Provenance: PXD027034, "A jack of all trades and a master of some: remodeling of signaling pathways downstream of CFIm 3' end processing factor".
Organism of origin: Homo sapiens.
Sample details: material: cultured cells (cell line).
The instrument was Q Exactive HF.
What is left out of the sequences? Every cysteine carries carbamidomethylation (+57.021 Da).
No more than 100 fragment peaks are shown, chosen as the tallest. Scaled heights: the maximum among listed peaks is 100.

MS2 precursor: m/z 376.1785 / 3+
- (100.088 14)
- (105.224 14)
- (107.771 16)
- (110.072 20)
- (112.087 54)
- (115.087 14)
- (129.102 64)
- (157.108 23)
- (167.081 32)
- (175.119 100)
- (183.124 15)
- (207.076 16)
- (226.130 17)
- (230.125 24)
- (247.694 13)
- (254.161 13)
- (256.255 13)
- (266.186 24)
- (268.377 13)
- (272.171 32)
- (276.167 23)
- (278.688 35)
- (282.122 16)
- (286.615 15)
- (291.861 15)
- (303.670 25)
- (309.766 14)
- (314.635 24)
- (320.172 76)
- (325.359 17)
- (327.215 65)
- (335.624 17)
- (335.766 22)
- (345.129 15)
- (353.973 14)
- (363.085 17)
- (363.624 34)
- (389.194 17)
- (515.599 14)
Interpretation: not identified
Precursor neutral mass: 1125.514 Da